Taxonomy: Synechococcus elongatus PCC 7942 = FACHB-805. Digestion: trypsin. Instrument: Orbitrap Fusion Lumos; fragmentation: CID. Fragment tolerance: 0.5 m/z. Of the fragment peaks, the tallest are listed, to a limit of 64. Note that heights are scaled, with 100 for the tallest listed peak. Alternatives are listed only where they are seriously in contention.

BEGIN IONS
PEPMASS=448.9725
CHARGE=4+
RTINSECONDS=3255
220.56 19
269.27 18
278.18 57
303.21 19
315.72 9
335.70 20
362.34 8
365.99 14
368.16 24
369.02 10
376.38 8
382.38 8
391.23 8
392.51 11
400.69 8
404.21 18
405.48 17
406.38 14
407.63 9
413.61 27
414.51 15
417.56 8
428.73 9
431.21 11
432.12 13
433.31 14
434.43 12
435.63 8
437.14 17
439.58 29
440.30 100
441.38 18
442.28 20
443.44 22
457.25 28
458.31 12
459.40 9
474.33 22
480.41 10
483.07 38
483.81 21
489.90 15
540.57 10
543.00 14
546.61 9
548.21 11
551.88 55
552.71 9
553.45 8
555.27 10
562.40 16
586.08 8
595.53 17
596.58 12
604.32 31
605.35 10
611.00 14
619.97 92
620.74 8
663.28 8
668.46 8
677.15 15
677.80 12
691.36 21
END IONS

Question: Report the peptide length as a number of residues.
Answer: Its length is 13 residues.

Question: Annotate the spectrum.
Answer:
y4++ 278.18
y2 303.21
y6++ 404.21
y3 440.30
y3 13C 441.38
b6++ 443.44
b2 457.25
b2 13C 458.31
y8++ 483.07
y9++ 551.88
y4 555.27
b8++ 562.40
b3 604.32
b3 13C 605.35
b9++ 619.97
a4 663.28
b4 691.36

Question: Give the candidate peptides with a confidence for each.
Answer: (tmt)-LNFSHGTHDDHQR, secure, 99%

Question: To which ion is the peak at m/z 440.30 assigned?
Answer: The m/z 440.30 peak is y3, meaning the last 3 residues (HQR), charge 1+.

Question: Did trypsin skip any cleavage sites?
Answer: None were missed.

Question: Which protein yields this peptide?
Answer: Pyruvate kinase (Synpcc7942_0098, Q31S39), residues 39 to 51.

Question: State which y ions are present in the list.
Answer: y2, y3, y4, y6, y8 and y9.